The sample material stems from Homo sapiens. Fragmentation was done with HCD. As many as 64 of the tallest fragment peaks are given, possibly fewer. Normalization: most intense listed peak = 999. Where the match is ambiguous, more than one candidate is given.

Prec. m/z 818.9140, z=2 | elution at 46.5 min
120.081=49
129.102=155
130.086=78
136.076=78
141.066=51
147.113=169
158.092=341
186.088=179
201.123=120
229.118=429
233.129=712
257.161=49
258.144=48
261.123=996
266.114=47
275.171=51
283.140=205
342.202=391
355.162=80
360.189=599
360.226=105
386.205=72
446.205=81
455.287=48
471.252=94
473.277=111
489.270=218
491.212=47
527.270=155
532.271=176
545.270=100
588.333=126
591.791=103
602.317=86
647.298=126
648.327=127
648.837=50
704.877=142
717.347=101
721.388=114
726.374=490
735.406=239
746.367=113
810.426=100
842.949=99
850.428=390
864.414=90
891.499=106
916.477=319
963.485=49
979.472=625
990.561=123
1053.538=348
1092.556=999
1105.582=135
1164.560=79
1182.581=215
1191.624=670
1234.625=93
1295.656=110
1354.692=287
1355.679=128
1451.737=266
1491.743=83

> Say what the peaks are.
y1 +K: 147.11
y3 +NV: 360.23
y4 +E: 489.27
y5 +V: 588.33
y6 +F: 735.41
y7 +D: 850.43
y8 +E: 979.47
y9 +L: 1092.56
y10 +V: 1191.62
y11 +Y: 1354.69
y12 +P: 1451.74
y12^2+: 726.37
b2 +NA: 186.09
b3 +P: 283.14
b4 +Y: 446.21
b5 +V: 545.27
y1-H2O: 129.10
y1-NH3: 130.09
y4-H2O: 471.25
b3-NH3: 266.11
a2: 158.09
internal-VE-CO: 201.12
internal-VE: 229.12
internal-PY-CO: 233.13
internal-PY: 261.12
internal-VLE: 342.20
internal-PYV: 360.19
internal-PYVL: 473.28
internal-EDFV: 491.21
internal-PYVLE: 602.32
internal-PYVLED: 717.35
imm. F: 120.08
imm. Y: 136.08

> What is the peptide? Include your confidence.
NAPYVLEDFVENVK, 99%